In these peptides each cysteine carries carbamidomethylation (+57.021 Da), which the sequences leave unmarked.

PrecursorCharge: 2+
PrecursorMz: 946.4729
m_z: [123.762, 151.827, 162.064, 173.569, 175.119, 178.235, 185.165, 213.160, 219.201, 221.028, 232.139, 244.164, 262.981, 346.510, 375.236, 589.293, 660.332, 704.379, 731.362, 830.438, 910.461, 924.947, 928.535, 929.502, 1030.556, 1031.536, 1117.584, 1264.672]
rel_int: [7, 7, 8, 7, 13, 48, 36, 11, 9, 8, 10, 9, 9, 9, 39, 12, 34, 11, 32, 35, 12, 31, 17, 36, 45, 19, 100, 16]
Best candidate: VLADDNFSSIVAAVEEGR
Assignment confidence: 99%
Formula: C81H130N22O30
Calculated monoisotopic mass: 1890.9323 Da
Error: -0.6 ppm
Observed mass: 1890.931 Da
Annotated peaks: y1 = 175.12; y2 = 232.14; y5 = 589.29; y6 = 660.33; y7 = 731.36; y8 = 830.44; y10 = 1030.56; y11 = 1117.58; b2 = 213.16; a2 = 185.17

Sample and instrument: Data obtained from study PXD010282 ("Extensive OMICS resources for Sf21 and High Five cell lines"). Species in the dataset: Spodoptera frugiperda and Trichoplusia ni. Experimental condition: strain: High Five; material: cells; extract: tryptic peptides, high pH reversed-phase prefractionated; method: MaxQuant Andromeda peak list, HCD FTMS. Proteins were proteolysed with trypsin. Fragment m/z values are singly charged equivalents where a charge could be assigned, and as recorded otherwise.